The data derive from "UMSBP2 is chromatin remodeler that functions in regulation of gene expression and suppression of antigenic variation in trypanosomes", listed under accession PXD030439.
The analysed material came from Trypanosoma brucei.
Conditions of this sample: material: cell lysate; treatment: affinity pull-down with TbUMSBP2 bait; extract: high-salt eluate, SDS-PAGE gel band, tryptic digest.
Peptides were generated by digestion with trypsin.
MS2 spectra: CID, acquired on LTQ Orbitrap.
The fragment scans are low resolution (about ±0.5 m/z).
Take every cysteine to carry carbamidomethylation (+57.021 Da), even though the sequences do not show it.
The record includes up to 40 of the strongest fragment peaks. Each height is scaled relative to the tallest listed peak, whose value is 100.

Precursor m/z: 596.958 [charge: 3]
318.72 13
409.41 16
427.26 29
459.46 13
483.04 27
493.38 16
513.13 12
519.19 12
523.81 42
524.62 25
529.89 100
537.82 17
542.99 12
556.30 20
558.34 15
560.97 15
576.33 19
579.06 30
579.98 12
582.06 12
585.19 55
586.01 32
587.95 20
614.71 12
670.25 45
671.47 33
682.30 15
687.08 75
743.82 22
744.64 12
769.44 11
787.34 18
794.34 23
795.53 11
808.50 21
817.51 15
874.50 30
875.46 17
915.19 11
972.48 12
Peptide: SDTLKEIQGFNEHDR [99%]
Mods: none | Theoretical neutral mass: 1787.8438 Da | Explained intensity: 47% | Bond coverage: 10 of 14 | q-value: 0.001 | Protein match: cysteine--tRNA ligase (Tb06.3A7.350, Q585F2) | Location: 498-512 | Taxon: Trypanosoma brucei
Annotated peaks: y3 (427.26) | y13+++ (529.89) | y4 (556.30) | y9++ (558.34) | y5 (670.25) | b12++ (682.30) | y11++ (687.08) | y12++ (743.82) | b7-H2O (769.44) | b7 (787.34) | y13++ (794.34) | y6 (817.51) | y7 (874.50) | y7 isotope (875.46) | b9 (972.48)